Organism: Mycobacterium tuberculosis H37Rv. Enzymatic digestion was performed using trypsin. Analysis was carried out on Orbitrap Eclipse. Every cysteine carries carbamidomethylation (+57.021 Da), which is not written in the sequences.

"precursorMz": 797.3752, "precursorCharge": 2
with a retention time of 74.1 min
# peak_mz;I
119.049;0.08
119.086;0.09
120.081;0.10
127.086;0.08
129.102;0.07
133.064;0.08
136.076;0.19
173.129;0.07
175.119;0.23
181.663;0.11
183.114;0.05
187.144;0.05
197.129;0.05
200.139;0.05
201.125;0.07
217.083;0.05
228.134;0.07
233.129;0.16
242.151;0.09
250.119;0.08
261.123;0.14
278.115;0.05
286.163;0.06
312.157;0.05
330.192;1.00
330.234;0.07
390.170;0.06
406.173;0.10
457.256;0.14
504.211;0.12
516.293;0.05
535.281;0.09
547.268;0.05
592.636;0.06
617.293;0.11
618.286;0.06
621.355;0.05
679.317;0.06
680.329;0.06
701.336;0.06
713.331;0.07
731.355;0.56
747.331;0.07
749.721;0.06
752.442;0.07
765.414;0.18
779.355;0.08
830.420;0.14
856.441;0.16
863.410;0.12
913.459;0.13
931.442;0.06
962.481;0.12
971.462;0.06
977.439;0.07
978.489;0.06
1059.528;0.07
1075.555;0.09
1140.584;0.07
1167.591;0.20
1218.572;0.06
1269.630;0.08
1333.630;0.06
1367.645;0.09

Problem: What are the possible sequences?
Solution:
1) PYENLM(+15.99)VPSPSMGR (confidence 99%)

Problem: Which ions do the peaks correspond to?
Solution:
* 731.355 = y7+
* 175.119 = y1+
* 136.076 = imm(Y)
* 233.129 = a2+
* 830.420 = y8+
* 261.123 = b2+
* 913.459 = y9-CH4SO+
* 863.410 = b7+
* 504.211 = b4+
* 617.293 = b5+
* 1269.630 = y12-CH4SO+
* 713.331 = y7-H2O+
* 1140.584 = y11-CH4SO+
* 1333.630 = y12+
* 390.170 = b3+
* 547.268 = y5+

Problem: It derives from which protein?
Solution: MPT51/MPB51 antigen (mpt51, P9WQN7), residues 35 to 48.

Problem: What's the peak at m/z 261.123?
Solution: Peak m/z 261.123 -> b2+: the first 2 residues (PY), charge 1+.

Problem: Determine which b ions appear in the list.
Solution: b2, b3, b4, b5 and b7.

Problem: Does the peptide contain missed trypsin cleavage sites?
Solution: None present.